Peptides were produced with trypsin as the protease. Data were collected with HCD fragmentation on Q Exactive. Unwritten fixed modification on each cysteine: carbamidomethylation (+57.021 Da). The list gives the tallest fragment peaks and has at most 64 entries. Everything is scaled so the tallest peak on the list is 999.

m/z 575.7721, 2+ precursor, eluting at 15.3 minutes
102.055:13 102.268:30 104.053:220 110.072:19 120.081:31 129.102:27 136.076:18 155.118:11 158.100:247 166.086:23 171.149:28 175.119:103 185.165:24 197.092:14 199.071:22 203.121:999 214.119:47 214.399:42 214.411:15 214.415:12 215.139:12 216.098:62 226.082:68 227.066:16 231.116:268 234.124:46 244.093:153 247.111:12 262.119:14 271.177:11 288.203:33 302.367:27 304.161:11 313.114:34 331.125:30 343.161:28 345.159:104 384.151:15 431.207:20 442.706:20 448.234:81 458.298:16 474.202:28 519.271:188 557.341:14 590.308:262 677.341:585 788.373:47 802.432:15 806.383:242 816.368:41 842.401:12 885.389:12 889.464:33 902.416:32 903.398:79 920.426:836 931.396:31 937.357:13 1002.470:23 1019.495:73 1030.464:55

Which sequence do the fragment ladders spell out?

The precursor m/z of 575.7721 at charge 2+ translates to a neutral mass of 1149.530 Da.

y ions, from the C-terminus, starting at water plus a proton (19.018):
y1 175.119: +156.101 = R
y2 288.203: +113.084 = L/I
y3 448.234: +160.031 = C(+57.02)
y4 519.271: +71.037 = A
y5 590.308: +71.037 = A
y6 677.341: +87.033 = S
y7 806.383: +129.042 = E
y8 920.426: +114.043 = N
y9 1019.495: +99.069 = V
End of the y ladder to MH+: 131.04 = M

Beginning at a proton (1.007), read the b ions from the N-terminus:
b2 231.116: +230.109 = a gap, perhaps E + T, or M + V
b3 345.159: +114.043 = N
b4 474.202: +129.043 = E

Matched peptide: MVNESAACIR. Calculated mass: 1149.527 Da. Note that the steps do not separate L from I.

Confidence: 0.99
Peaks accounted for:
- imm. E, 102.06
- imm. M, 104.05
- y1, 175.12
- a2, 203.12
- int VN, 214.12
- int NE-28, 216.10
- int NE-18, 226.08
- b2, 231.12
- int NE, 244.09
- y2-17, 271.18
- y2, 288.20
- int NES-18, 313.11
- int NES, 331.13
- int VNE, 343.16
- b3, 345.16
- y3-17, 431.21
- y3, 448.23
- b4, 474.20
- y4, 519.27
- y5, 590.31
- y6, 677.34
- y7-18, 788.37
- y7, 806.38
- y8-18, 902.42
- y8-17, 903.40
- y8, 920.43
- y9-17, 1002.47
- y9, 1019.50